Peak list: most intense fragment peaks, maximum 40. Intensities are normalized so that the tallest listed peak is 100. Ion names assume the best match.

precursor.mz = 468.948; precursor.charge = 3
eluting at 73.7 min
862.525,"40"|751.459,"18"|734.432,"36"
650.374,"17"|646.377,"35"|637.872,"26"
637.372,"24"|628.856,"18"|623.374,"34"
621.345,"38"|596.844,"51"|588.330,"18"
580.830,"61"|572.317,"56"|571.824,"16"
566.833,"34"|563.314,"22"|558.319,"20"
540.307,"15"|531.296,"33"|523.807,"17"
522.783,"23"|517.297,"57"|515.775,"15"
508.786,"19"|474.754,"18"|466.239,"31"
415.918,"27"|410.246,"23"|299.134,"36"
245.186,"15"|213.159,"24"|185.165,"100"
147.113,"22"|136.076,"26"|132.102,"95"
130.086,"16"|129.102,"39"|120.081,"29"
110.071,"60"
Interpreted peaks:
y1 132.102
y2 245.186
y10(2+) 596.844
y11(2+) 646.377
b2 213.159
b5 621.345
b6 734.432
b7 862.525
b9(2+) 523.807
b10(2+) 580.830
b11(2+) 637.372
y10-NH3(2+) 588.330
b10-H2O(2+) 571.824
b10-NH3(2+) 572.317
b11-NH3(2+) 628.856
a2 185.165
internal-PSN 299.134
imm(H) 110.071
b11(2+) iso1 637.872
Peptide: IVHRDIKPSNLL (confident)
Calculated monoisotopic mass: 1403.8249 Da | Backbone bonds with an ion: 8 of 11 | Protein: Calcium/calmodulin-dependent protein kinase kinase 1 (CAMKK1, Q8N5S9) | Residues: 271-282 | Observed mass: 1403.822 Da | Specificity: one end was not made by the enzyme | Order taken from the database: H3-D5, P8-S9

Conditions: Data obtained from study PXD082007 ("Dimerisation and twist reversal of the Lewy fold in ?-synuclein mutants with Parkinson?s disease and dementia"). This sample is of Homo sapiens origin. Cleaved with trypsin. Fragmentation = HCD.